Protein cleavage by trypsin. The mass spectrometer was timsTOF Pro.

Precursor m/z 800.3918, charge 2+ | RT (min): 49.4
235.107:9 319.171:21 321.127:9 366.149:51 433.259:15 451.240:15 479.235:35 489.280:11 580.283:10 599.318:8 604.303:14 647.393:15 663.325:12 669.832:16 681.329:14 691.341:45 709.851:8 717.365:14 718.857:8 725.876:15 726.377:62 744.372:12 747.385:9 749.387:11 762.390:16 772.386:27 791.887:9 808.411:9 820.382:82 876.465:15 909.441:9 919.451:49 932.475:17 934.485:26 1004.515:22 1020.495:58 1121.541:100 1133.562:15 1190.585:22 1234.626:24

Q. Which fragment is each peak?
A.
y4+: 489.280
y5+: 604.303
y6+: 691.341
y7+: 820.382
y8+: 919.451
y9+: 1020.495
y10+: 1121.541
y11+: 1234.626
y13++: 718.857
b2+: 235.107
b3+: 366.149
b4+: 479.235
b5+: 580.283
b6+: 681.329
b8+: 909.441
y13-H2O++: 709.851
b6-H2O+: 663.325
b7-H2O+: 762.390
a4+: 451.240
precursor-NH3++: 791.887

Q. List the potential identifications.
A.
  YAMITTVESDNSLR | 99%

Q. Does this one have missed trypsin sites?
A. Zero.